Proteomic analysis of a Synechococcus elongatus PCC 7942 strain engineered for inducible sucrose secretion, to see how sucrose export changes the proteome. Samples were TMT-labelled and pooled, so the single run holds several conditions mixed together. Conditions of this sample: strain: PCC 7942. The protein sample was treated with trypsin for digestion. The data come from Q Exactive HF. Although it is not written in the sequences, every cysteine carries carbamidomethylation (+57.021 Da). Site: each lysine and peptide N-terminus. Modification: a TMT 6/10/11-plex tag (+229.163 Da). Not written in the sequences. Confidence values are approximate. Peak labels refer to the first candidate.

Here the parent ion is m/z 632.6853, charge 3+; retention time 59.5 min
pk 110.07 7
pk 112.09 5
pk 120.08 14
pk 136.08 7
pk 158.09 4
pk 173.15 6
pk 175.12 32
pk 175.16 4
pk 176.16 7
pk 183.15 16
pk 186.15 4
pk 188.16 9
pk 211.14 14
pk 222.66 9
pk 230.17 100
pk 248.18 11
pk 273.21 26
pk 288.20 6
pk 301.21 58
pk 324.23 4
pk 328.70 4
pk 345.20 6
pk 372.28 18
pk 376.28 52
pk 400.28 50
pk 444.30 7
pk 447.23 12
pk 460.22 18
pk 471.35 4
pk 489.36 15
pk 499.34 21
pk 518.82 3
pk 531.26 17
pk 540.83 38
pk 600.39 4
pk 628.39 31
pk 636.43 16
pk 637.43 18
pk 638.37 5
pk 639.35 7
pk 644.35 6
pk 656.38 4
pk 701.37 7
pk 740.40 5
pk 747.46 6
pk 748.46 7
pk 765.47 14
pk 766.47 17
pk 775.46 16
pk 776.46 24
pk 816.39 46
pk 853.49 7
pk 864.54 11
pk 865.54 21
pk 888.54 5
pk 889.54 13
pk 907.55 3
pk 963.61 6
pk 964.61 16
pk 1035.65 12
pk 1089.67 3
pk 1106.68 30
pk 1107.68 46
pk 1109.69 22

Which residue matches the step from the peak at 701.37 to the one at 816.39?
A difference of 115.02 is observed; it matches aspartate (D), residue mass 115.03.

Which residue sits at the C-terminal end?
Arginine, R.

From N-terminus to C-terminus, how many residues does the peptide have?
It contains 15 residues.

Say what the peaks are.
175.12 y1; 288.20 y2; 444.30 y3; 222.66 y3^2+; 656.38 y5; 328.70 y5^2+; 540.83 y9^2+; 345.20 b1; 460.22 b2; 531.26 b3; 644.35 b4; 701.37 b5; 816.39 b6; 158.09 y1-NH3; 638.37 y5-H2O; 639.35 y5-NH3; 740.40 y6-NH3; 853.49 y7-NH3; 324.23 int PLL; 112.09 R-NH3 immonium; 230.17 intact tag

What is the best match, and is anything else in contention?
DDALGDPLLTPDRLR
Probability: 0.99
Further peaks fit a co-eluting peptide: AVVEFIK (2+), giving 376.28 y1; 400.28 b2; 489.36 y2; 499.34 b3; 628.39 b4; 636.43 y3; 765.47 y4; 775.46 b5; 864.54 y5; 888.54 b6; 963.61 y6